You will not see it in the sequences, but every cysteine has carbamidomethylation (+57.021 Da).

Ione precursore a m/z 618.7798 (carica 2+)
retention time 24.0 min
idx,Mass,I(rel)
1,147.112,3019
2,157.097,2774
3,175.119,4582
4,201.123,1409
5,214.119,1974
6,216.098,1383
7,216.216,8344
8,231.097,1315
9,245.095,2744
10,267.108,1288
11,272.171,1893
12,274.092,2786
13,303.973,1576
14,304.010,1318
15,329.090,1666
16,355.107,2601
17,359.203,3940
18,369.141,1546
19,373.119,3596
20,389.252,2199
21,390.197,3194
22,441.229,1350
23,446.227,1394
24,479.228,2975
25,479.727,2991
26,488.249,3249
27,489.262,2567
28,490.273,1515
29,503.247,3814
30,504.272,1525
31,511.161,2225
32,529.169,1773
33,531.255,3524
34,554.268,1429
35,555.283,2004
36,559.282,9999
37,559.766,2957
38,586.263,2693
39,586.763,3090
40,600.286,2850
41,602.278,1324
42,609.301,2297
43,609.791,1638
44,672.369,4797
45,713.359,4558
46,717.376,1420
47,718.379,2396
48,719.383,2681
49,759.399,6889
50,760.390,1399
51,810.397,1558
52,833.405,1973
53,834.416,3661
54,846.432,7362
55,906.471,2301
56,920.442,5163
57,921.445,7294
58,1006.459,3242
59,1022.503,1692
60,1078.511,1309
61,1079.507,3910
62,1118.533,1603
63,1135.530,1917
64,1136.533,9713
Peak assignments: y1 = 175.119; y2 = 272.171; y3 = 359.203; y4 = 488.249; y5 = 559.282; y6 = 672.369; y7 = 759.399; y8 = 846.432; y9 = 1006.459; b2 = 231.097; b3-H2O = 373.119
Putative IDs:
* ETCSSLAESPR (very high, 99%)
Mods: only the fixed ones
Elemental formula: C48H81N15O21S
Calculated monoisotopic mass: 1235.5452 Da
Error: -0.1 ppm
Matched intensity: 27%
Backbone bonds with an ion: 9 of 10
Protein: Enhancer of mRNA-decapping protein 4 (EDC4, E1BJH1)
Position in protein: 835-845
Taxon: Bos taurus
Order not shown by the fragments: E1-T2

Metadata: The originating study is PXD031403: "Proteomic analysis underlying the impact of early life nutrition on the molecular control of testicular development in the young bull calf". Source species: Bos taurus. Holstein bull calves were fed a high or moderate plane of nutrition for the first 12 weeks of life. Testes parenchyma proteomes were compared to see how early life nutrition affects testicular development. Conditions of this sample: material: testes parenchyma. Protein cleavage by trypsin. MS/MS on Q Exactive, fragmentation by HCD.